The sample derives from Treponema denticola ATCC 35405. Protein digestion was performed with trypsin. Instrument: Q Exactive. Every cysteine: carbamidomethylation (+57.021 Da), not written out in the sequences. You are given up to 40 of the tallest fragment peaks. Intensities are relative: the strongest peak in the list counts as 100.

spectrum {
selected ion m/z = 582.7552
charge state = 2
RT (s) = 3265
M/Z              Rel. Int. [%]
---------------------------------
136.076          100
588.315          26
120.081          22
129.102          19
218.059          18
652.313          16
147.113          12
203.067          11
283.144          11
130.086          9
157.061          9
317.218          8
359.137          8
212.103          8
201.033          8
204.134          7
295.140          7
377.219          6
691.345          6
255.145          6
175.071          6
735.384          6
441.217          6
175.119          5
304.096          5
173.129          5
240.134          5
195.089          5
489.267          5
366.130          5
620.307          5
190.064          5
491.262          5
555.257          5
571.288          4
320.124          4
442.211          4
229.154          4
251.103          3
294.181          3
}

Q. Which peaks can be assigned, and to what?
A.
  147.113 y1 +K
  294.181 y2 +F
  441.217 y3 +M[Oxidation]
  555.257 y4 +N
  652.313 y5 +P
  203.067 b2 +SD
  366.130 b3 +Y
  129.102 y1-H2O
  130.086 y1-NH3
  377.219 y3-CH4SO
  491.262 y4-CH4SO
  588.315 y5-CH4SO
  735.384 y6-CH4SO
  175.071 a2
  212.103 PN internal
  359.137 PNM[Oxidation] internal
  120.081 imm F
  136.076 imm Y

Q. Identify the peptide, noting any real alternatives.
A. SDYFPNM[Oxidation]FK
Estimated probability: 99%

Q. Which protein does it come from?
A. Lipoprotein, putative (TDE_1072, Q73NT0), residues 752 to 760.

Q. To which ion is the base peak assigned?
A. Ion imm Y is the peak at m/z 136.076: the immonium ion of tyrosine.